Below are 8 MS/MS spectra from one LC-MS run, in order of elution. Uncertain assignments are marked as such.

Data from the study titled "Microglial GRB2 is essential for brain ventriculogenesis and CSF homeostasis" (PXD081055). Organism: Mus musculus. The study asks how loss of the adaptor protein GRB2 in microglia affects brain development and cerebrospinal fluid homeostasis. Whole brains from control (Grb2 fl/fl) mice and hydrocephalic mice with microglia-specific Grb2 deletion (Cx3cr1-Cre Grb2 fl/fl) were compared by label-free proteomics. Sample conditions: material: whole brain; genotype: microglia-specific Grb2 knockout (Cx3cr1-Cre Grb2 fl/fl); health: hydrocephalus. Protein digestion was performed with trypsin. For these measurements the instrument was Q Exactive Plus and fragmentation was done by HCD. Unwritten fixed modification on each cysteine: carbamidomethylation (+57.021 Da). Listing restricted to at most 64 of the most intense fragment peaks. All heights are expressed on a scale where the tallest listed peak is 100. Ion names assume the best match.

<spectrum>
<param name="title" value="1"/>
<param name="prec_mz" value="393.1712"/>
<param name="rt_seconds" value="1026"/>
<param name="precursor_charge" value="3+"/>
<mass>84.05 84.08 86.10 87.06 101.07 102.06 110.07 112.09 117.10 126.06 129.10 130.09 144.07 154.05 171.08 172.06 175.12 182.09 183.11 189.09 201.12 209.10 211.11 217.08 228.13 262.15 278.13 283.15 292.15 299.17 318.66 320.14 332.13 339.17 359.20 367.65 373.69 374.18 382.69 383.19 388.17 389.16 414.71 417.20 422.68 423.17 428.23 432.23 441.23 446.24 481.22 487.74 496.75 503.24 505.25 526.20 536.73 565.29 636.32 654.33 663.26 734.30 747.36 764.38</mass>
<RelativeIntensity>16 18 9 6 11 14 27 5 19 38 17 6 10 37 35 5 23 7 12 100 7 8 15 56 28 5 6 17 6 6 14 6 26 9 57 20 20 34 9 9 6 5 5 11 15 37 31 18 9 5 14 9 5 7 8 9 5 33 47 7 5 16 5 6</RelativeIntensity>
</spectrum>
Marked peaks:
| m/z | ion |
|---|---|
| 175.12 | y1 +R |
| 262.15 | y2 +S |
| 359.20 | y3 +P |
| 663.26 | y5 +HS[+79.9663] |
| 332.13 | y5^2+ |
| 734.30 | y6 +A |
| 367.65 | y6^2+ |
| 481.22 | y8^2+ +VQ |
| 217.08 | b2 +SE |
| 428.23 | y4-H3PO4 |
| 565.29 | y5-H3PO4 |
| 283.15 | y5-H3PO4^2+ |
| 636.32 | y6-H3PO4 |
| 318.66 | y6-H3PO4^2+ |
| 764.38 | y7-H3PO4 |
| 382.69 | y7-H3PO4^2+ |
| 422.68 | y7-H2O^2+ |
| 423.17 | y7-NH3^2+ |
| 432.23 | y8-H3PO4^2+ |
| 496.75 | y9-H3PO4^2+ |
| 536.73 | y9-H2O^2+ |
| 189.09 | a2 |
| 209.10 | internal AH |
| 228.13 | internal VQ |
| 299.17 | internal VQA |
| 84.05 | imm(E-H2O) |
| 101.07 | imm(Q) |
| 102.06 | imm(E) |
| 110.07 | imm(H) |
| 112.09 | imm(R-NH3) |
Candidate sequences:
1. SEVQAHS[+79.9663]PSR - 99%
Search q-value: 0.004

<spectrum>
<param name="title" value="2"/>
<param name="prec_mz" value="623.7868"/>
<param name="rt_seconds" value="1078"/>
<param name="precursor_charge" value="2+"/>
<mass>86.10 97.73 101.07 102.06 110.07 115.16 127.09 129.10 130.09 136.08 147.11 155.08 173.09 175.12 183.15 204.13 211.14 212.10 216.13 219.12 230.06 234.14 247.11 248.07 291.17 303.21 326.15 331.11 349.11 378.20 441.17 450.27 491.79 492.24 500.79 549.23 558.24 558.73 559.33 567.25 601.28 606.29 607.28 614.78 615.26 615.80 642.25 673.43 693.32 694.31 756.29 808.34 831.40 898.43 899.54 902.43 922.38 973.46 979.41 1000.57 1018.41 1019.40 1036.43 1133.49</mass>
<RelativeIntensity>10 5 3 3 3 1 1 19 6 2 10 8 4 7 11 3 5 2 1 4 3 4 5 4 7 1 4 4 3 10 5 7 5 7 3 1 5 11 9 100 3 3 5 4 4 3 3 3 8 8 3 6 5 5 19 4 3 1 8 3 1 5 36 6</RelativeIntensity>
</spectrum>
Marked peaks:
| m/z | ion |
|---|---|
| 147.11 | y1 +K |
| 234.14 | y2 +S |
| 291.17 | y3 +G |
| 378.20 | y4 +S |
| 492.24 | y5 +N |
| 606.29 | y6 +N |
| 693.32 | y7 +S |
| 808.34 | y8 +N[+0.9840] |
| 922.38 | y9 +N |
| 979.41 | y10 +G |
| 1036.43 | y11 +G |
| 1133.49 | y12 +P |
| 567.25 | y12^2+ |
| 211.14 | b2 +LP |
| 129.10 | y1-H2O |
| 130.09 | y1-NH3 |
| 216.13 | y2-H2O |
| 1018.41 | y11-H2O |
| 1019.40 | y11-NH3 |
| 558.24 | y12-H2O^2+ |
| 558.73 | y12-NH3^2+ |
| 183.15 | a2 |
| 614.78 | p-H2O^2+ |
| 127.09 | internal PG-CO |
| 155.08 | internal PG |
| 212.10 | internal PGG |
| 326.15 | internal PGGN |
| 441.17 | internal PGGNN[+0.9840] |
| 86.10 | imm(L/I) |
Candidate sequences:
1. LPGGNN[+0.9840]SNNSGSK - 80%
2. LPGGNNSN[+0.9840]NSGSK - 15%
Localization is not certain.

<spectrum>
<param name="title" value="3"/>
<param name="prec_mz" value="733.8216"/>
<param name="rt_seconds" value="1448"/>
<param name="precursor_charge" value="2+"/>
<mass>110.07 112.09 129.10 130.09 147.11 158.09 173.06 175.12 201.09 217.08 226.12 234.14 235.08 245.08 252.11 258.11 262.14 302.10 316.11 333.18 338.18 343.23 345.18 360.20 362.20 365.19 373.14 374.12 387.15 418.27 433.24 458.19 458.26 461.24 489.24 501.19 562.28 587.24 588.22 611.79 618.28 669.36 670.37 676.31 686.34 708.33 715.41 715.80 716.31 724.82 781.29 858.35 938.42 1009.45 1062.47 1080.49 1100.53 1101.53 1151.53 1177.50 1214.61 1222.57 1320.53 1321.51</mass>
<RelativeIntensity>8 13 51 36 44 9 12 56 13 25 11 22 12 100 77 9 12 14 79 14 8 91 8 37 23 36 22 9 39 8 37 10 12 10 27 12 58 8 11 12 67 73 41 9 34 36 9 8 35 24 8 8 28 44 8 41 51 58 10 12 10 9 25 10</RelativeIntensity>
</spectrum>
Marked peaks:
| m/z | ion |
|---|---|
| 147.11 | y1 +K |
| 262.14 | y2 +D |
| 333.18 | y3 +A |
| 461.24 | y5 +GA |
| 686.34 | y8 +PGA |
| 938.42 | y10 +TE[+21.9819] |
| 1009.45 | y11 +A |
| 1080.49 | y12 +A |
| 1151.53 | y13 +A |
| 1222.57 | y14 +A |
| 611.79 | y14^2+ |
| 676.31 | y15^2+ +E |
| 245.08 | b2 +DE |
| 316.11 | b3 +A |
| 387.15 | b4 +A |
| 458.19 | b5 +A |
| 781.29 | b8 +ATE[+21.9819] |
| 1320.53 | b15 |
| 129.10 | y1-H2O |
| 130.09 | y1-NH3 |
| 1062.47 | y12-H2O |
| 217.08 | a2 |
| 724.82 | p-H2O^2+ |
| 226.12 | internal PGA |
| 258.11 | internal AAD |
Candidate sequences:
1. DEAAAATEPGAGAADK + a sodium ion in place of a proton (+21.982 Da) (site open) - 90%

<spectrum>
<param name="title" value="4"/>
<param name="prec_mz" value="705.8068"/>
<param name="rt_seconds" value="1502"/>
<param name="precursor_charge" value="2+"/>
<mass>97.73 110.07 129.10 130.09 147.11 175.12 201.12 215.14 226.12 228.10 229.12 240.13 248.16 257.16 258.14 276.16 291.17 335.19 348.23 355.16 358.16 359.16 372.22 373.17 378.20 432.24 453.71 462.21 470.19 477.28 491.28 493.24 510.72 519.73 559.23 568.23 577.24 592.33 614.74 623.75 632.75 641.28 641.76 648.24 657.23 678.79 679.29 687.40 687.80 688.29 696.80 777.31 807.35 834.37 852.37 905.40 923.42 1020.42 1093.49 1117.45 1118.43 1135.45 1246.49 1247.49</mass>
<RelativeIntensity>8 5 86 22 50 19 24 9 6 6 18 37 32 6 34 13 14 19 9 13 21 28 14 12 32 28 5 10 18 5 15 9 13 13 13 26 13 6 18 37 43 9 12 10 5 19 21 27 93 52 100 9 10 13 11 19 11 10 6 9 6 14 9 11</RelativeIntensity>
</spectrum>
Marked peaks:
| m/z | ion |
|---|---|
| 147.11 | y1 +K |
| 276.16 | y2 +E |
| 432.24 | y4 +GV |
| 852.37 | y8 |
| 923.42 | y9 +A |
| 462.21 | y9^2+ |
| 519.73 | y10^2+ +D |
| 577.24 | y11^2+ +D |
| 641.28 | y12^2+ +K |
| 258.14 | b2 +EK |
| 373.17 | b3 +D |
| 1135.45 | b11 |
| 568.23 | b11^2+ |
| 632.75 | b12^2+ +E |
| 129.10 | y1-H2O |
| 130.09 | y1-NH3 |
| 834.37 | y8-H2O |
| 905.40 | y9-H2O |
| 1020.42 | y10-H2O |
| 510.72 | y10-H2O^2+ |
| 240.13 | b2-H2O |
| 355.16 | b3-H2O |
| 470.19 | b4-H2O |
| 1117.45 | b11-H2O |
| 1118.43 | b11-NH3 |
| 1246.49 | b12-H2O |
| 623.75 | b12-H2O^2+ |
| 696.80 | p-H2O^2+ |
| 201.12 | internal VE-CO |
| 229.12 | internal VE |
| 1247.49 | b12-H2O isotope |
Candidate sequences:
1. EKDDAPVADGVEK and a calcium ion in place of two protons (+37.947 Da), position not fixed by the fragments - 90%

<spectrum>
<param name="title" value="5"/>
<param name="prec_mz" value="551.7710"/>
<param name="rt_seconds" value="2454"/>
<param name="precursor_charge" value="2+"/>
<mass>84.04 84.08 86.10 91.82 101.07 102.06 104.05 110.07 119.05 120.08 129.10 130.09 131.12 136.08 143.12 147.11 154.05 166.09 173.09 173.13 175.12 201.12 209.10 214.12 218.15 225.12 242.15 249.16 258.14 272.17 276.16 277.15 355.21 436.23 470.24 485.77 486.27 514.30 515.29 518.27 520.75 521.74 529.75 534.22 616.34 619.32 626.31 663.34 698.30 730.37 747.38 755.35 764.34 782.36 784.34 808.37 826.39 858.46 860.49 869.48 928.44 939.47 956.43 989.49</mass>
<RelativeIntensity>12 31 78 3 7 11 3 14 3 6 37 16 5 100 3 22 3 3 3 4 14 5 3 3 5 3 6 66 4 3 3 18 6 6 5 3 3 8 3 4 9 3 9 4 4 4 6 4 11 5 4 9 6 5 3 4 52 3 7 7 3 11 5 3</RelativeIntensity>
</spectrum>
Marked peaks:
| m/z | ion |
|---|---|
| 147.11 | y1 +K |
| 276.16 | y2 +E |
| 755.35 | y7 |
| 826.39 | y8 +A |
| 939.47 | y9 +L |
| 470.24 | y9^2+ |
| 277.15 | b2 +YL |
| 956.43 | b9 |
| 129.10 | y1-H2O |
| 130.09 | y1-NH3 |
| 258.14 | y2-H2O |
| 808.37 | y8-H2O |
| 249.16 | a2 |
| 928.44 | a9 |
| 173.09 | internal AT |
| 84.04 | imm(E-H2O) |
| 84.08 | imm(K-NH3) |
| 86.10 | imm(L/I) |
| 102.06 | imm(E) |
| 136.08 | imm(Y) |
Candidate sequences:
1. YLAEVATGEK plus a sodium ion in place of a proton (+21.982 Da), site not determined - 90%

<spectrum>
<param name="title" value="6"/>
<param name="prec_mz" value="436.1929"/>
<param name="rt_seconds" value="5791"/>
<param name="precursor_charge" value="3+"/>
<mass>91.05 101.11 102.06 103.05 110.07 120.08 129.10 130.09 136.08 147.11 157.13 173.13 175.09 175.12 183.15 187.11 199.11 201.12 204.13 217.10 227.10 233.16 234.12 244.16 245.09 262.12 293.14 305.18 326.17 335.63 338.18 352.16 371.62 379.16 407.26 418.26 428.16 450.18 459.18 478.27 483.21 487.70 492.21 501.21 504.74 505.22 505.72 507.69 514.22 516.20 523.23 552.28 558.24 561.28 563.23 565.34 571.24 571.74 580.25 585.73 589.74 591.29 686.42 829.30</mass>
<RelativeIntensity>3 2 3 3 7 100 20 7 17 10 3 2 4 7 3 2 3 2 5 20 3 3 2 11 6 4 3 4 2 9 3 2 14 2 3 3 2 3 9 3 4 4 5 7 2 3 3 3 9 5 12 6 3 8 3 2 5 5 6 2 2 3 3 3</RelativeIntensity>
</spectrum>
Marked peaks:
| m/z | ion |
|---|---|
| 147.11 | y1 +K |
| 204.13 | y2 +G |
| 305.18 | y3 +T |
| 418.26 | y4 +L |
| 565.34 | y5 +F |
| 523.23 | y9^2+ |
| 580.25 | y10^2+ +N |
| 262.12 | b2 +FN |
| 129.10 | y1-H2O |
| 130.09 | y1-NH3 |
| 187.11 | y2-NH3 |
| 201.12 | y4-NH3^2+ |
| 514.22 | y9-H2O^2+ |
| 571.74 | y10-NH3^2+ |
| 245.09 | b2-NH3 |
| 571.24 | b5-H2O |
| 234.12 | a2 |
| 199.11 | internal PE-CO |
| 227.10 | internal PE |
| 101.11 | imm(K) |
| 102.06 | imm(E) |
| 120.08 | imm(F) |
Candidate sequences:
1. FNPETDFLTGK + a calcium ion in place of two protons (+37.947 Da) (site open) - 90%

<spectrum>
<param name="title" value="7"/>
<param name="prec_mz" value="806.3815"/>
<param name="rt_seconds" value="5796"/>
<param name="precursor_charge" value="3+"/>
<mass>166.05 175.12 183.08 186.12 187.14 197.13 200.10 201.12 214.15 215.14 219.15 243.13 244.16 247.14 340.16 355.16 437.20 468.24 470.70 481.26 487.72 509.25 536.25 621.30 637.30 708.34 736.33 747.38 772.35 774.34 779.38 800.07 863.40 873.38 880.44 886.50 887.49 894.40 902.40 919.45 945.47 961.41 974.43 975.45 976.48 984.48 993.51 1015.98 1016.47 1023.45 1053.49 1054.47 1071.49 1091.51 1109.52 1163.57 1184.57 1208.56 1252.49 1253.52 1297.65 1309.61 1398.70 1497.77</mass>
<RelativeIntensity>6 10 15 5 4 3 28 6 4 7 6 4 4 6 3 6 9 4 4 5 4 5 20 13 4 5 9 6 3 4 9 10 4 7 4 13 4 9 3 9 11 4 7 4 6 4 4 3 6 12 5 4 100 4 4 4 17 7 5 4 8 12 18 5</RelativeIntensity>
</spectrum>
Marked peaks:
| m/z | ion |
|---|---|
| 175.12 | y1 +R |
| 621.30 | y5 |
| 736.33 | y6 +D |
| 873.38 | y7 +H |
| 437.20 | y7^2+ |
| 974.43 | y8 +T |
| 487.72 | y8^2+ |
| 1071.49 | y9 +P |
| 536.25 | y9^2+ |
| 1184.57 | y10 +I |
| 1297.65 | y11 +L |
| 1398.70 | y12 +T |
| 1497.77 | y13 +V |
| 1016.47 | y18^2+ |
| 1109.52 | y19^2+ +W |
| 200.10 | b2 +AQ |
| 1053.49 | y9-H2O |
| 984.48 | y18-CH4SO^2+ |
| 183.08 | b2-NH3 |
| 187.14 | internal TL-CO |
| 197.13 | internal TL-H2O |
| 201.12 | internal VT |
| 215.14 | internal TL |
Candidate sequences:
1. AQWGSN[+0.9840]M[+15.9949]QVTLIPTHDSEVMR - 70%
2. AQWGSNM[+15.9949]Q[+0.9840]VTLIPTHDSEVMR - 15%
3. AQWGSNM[+15.9949]QVTLIPTHDSEVMR via the M+1 peak - 10%

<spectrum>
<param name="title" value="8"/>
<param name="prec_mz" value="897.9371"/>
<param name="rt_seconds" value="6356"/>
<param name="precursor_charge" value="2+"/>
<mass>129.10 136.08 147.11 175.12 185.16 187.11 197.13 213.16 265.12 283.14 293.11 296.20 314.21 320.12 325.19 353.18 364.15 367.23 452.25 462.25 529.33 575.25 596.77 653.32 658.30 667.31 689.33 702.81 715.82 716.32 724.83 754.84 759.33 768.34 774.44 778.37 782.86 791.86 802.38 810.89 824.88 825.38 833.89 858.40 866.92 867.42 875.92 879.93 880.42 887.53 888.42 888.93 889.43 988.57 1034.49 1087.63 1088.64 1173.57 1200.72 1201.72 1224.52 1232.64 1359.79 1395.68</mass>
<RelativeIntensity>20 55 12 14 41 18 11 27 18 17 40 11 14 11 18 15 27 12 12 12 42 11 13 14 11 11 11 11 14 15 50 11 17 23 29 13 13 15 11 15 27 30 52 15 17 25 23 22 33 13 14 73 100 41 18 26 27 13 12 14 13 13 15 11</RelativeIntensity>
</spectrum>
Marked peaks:
| m/z | ion |
|---|---|
| 147.11 | y1 +K |
| 462.25 | y4 +DSL |
| 791.86 | y14^2+ |
| 213.16 | b2 +VI |
| 314.21 | b3 +T |
| 667.31 | b12^2+ |
| 724.83 | b13^2+ +D |
| 768.34 | b14^2+ +S |
| 824.88 | b15^2+ +L |
| 129.10 | y1-H2O |
| 782.86 | y14-H2O^2+ |
| 296.20 | b3-H2O |
| 367.23 | b4-H2O |
| 658.30 | b12-H2O^2+ |
| 715.82 | b13-H2O^2+ |
| 759.33 | b14-H2O^2+ |
| 185.16 | a2 |
| 888.93 | p-H2O^2+ |
| 889.43 | p-NH3^2+ |
| 716.32 | b13-H2O^2+ isotope |
| 825.38 | b15^2+ isotope |
Candidate sequences:
1. VITAFNDGLNHLDSLK with a calcium ion in place of two protons (+37.947 Da); the site is not settled - 40%